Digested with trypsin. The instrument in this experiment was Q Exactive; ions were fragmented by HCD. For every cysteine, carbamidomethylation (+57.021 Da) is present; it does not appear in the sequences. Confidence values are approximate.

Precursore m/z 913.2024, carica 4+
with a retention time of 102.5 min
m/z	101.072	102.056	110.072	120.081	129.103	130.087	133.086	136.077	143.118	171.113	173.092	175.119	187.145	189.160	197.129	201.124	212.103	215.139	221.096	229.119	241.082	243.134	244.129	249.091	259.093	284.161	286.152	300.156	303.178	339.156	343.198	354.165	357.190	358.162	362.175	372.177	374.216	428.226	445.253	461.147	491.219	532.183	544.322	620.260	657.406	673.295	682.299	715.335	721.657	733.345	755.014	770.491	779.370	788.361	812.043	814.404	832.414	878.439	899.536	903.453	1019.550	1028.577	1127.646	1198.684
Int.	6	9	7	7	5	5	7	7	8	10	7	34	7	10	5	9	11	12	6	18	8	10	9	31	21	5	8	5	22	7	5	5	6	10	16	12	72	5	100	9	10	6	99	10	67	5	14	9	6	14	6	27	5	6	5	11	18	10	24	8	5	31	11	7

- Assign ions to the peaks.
  175.119 y1 +R; 303.178 y2 +Q; 374.216 y3 +A; 445.253 y4 +A; 544.322 y5 +V; 657.406 y6 +L; 770.491 y7 +L; 899.536 y8 +E; 1028.577 y9 +E; 1127.646 y10 +V; 1198.684 y11 +A; 249.091 b2 +M[+15.9949]T; 362.175 b3 +L; 491.219 b4 +E; 620.260 b5 +E; 733.345 b6 +L; 832.414 b7 +V; 903.453 b8 +A; 286.152 y2-NH3; 357.190 y3-NH3; 428.226 y4-NH3; 715.335 b6-H2O; 814.404 b7-H2O; 221.096 a2; 143.118 internal VA-CO; 171.113 internal VA; 173.092 internal TA; 187.145 internal TL-CO; 197.129 internal TL-H2O; 201.124 internal TV; 215.139 internal TL; 229.119 internal VE; 241.082 internal EE-H2O; 243.134 internal LE; 244.129 internal TAA; 259.093 internal EE; 300.156 internal AVE; 343.198 internal VTAA; 354.165 internal LEE-H2O; 358.162 internal VEE; 372.177 internal LEE; 461.147 internal ACDN; 101.072 imm Q; 102.056 imm E

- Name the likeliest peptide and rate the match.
  M[+15.9949]TLEELVACDNAAQK[+114.0429]M[+15.9949]QTVTAAVEELLVAAQR 0.99